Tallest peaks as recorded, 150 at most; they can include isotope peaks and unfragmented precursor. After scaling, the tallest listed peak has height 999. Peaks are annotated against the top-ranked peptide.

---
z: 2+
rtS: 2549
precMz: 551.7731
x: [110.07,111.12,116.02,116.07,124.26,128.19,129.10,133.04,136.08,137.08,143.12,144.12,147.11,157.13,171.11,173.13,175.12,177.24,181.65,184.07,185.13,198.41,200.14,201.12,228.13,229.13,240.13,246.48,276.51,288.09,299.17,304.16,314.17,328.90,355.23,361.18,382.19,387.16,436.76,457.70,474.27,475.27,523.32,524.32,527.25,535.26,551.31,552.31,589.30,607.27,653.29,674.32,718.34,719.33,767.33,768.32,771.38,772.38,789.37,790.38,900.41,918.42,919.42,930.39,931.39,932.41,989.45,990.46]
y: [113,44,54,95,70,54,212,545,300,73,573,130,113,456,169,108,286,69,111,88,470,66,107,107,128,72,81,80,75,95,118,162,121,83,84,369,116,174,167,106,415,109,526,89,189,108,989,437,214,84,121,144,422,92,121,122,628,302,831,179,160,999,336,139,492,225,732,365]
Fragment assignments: 175.12 = y1+, 304.16 = y2+, 361.18 = y3+, 474.27 = y4+, 589.30 = y5+, 718.34 = y6+, 789.37 = y7+, 918.42 = y8+, 989.45 = y9+, 185.13 = b2+, 314.17 = b3+, 900.41 = y8-H2O+, 157.13 = a2+, 143.12 = int LG-CO, 171.11 = int LG, 144.12 = int LG-CO isotope, 475.27 = y4+ isotope, 790.38 = y7+ isotope, 919.42 = y8+ isotope, 990.46 = y9+ isotope
What it could be:
1. IAEAEDLGER, probability 99%
Chemical formula: C45H75N13O19
Monoisotopic mass: 1101.5302 Da
Explained intensity: 47%
Bonds covered: 9 of 9
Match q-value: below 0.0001

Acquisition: Species: Mycobacterium tuberculosis H37Rv. The protease here was trypsin. Recorded on Orbitrap Eclipse.